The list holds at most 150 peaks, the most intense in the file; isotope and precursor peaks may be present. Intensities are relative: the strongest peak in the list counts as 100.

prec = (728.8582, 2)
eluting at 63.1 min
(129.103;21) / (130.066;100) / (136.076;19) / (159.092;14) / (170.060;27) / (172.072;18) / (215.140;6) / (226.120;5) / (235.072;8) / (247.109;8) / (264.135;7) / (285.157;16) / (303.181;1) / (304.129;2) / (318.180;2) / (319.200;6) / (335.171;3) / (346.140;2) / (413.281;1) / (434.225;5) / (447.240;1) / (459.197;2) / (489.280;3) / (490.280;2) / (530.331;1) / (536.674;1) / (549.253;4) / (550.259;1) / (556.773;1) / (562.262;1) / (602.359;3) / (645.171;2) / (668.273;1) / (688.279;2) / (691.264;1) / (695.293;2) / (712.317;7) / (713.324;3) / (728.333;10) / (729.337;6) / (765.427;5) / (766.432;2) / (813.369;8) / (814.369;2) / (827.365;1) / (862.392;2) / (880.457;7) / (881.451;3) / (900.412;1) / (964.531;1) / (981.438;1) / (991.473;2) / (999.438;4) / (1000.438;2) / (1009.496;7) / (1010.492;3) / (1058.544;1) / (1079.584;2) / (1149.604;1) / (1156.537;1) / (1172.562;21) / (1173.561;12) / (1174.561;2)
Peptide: NGIYEDYLLNSR
Probability: 0.99
PTMs: none; Chemical formula: C64H97N17O22; Mass error: +1.7 ppm; Bonds covered: 7 of 11; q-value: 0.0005; Protein match: WD repeat-containing protein (PF3D7_0725300, Q8IBJ8); Position in protein: 133-144; Order not shown by the fragments: N1-G2, L9-R12
Marked peaks: 136.076 -> imm Y; 172.072 -> b2; 285.157 -> b3; 489.280 -> y4; 490.280 -> y4 isotope; 602.359 -> y5; 765.427 -> y6; 766.432 -> y6 isotope; 880.457 -> y7; 1009.496 -> y8; 1010.492 -> y8 isotope; 1172.562 -> y9; 1173.561 -> y9 isotope; 1174.561 -> y9 2nd isotope

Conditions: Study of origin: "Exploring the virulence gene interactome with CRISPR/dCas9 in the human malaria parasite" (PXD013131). The sample derives from Plasmodium falciparum 3D7. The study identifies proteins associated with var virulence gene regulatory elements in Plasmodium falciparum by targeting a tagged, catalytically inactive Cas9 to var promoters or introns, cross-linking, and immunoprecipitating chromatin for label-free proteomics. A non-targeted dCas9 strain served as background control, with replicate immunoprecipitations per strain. Recorded for this sample: strain: 3D7. The digestion used trypsin. Instrument: Q Exactive HF-X, HCD.